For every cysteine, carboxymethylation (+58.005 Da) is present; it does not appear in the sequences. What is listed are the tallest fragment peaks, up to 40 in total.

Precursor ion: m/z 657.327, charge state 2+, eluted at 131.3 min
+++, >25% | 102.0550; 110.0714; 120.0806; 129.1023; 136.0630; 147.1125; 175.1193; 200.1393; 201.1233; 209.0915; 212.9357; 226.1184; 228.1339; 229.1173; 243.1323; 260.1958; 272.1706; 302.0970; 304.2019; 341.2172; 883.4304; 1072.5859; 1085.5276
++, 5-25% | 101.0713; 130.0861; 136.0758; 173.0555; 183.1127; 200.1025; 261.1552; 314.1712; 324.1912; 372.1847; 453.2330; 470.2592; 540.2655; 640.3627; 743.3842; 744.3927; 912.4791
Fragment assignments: 147.1125 y1 +K | 540.2655 y4 +YTE | 883.4304 y7 +TEI | 1085.5276 y9 +TT | 229.1173 b2 +VE | 129.1023 y1-H2O | 130.0861 y1-NH3 | 201.1233 a2 | 102.0550 immonium E | 136.0758 immonium Y
Best hit: VETTTEIYTEK - 0.90
Modifications: none
Cleavages seen: 4 of 10
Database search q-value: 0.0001

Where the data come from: Organisms in this study: Callithrix jacchus and Mus musculus. Sample conditions: health: normal; time: adult; extract: postsynaptic density fraction. The peptides result from digestion with trypsin. Instrument: Q Exactive HF-X (fragmentation by HCD).